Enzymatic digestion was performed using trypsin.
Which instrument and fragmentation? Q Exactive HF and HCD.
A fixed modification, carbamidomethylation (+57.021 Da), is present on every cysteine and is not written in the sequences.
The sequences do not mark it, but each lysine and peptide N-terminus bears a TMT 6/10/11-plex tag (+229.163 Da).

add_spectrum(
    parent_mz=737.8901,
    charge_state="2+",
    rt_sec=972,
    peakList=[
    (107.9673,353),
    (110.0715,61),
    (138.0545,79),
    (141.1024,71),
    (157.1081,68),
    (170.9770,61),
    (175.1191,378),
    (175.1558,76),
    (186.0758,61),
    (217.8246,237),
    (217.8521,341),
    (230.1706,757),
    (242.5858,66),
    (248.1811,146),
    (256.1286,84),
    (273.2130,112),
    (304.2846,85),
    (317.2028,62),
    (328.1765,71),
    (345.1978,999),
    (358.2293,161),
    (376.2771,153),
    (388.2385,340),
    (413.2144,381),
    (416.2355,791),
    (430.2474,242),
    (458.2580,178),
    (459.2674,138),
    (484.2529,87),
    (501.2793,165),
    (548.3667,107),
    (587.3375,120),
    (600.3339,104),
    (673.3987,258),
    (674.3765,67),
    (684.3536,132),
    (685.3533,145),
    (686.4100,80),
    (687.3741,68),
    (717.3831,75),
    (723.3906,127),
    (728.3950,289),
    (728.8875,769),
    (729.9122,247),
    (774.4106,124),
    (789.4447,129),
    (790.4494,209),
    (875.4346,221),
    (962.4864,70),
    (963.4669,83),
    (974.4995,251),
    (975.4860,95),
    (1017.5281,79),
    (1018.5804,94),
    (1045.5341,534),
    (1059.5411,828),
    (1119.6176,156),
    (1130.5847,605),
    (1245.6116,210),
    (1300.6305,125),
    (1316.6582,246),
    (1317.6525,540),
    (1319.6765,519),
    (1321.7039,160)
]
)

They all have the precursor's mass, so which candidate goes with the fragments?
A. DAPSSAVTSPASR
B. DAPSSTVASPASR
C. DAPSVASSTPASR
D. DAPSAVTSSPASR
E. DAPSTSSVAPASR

Candidate E: DAPSTSSVAPASR. How many b and y ions match? 9 for A, 9 for B, 8 for C, 8 for D and 13 for E.

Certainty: very strong
Assignments: 175.1191 y1; 430.2474 y4; 501.2793 y5; 687.3741 y7; 774.4106 y8; 962.4864 y10; 1059.5411 y11; 1130.5847 y12; 345.1978 b1; 416.2355 b2; 875.4346 b7; 974.4995 b8; 1045.5341 b9; 157.1081 y1-H2O; 413.2144 y4-NH3; 484.2529 y5-NH3; 317.2028 a1; 388.2385 a2; 728.8875 precursor-H2O^2; 256.1286 int. APS; 230.1706 whole tag